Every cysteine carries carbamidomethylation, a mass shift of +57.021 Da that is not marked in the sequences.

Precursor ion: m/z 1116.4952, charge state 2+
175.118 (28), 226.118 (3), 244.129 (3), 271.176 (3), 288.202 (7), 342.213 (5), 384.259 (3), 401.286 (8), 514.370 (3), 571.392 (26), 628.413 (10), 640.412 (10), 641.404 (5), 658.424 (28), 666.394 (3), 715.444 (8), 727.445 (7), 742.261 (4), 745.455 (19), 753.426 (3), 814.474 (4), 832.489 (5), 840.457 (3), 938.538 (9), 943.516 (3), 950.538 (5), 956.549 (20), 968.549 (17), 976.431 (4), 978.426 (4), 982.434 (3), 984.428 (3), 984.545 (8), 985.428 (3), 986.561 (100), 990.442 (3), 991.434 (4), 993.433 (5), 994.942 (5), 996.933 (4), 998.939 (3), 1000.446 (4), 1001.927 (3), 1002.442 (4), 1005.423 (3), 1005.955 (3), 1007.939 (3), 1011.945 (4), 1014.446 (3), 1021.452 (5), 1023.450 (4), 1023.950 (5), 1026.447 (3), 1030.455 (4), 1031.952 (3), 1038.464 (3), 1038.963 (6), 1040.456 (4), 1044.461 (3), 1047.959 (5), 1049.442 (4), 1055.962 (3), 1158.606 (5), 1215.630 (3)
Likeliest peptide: VSGVQM[+15.9949]TQSSGDPGSSSGILIR plus an iron(III) ion in place of three protons (+52.911 Da), site not determined
Assignment confidence: high, 90%
Neutral mass: 2230.976 Da
Assignments:
175.118	y1
226.118	b3-18
244.129	b3
271.176	y2-17
288.202	y2
384.259	y3-17
401.286	y3
514.370	y4
571.392	y5
640.412	y6-18
658.424	y6
727.445	y7-18
745.455	y7
814.474	y8-18
832.489	y8
968.549	y10-18
986.561	y10
1021.452	b10

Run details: The sample originates from Prevotella intermedia ATCC 25611 = DSM 20706. Sample details: strain: ATCC 25611; medium: brain-heart infusion and tryptic soy broth with hemin, vitamin K and cysteine; time: 24 h growth. Digest: trypsin. MS/MS acquired on Orbitrap Fusion Lumos.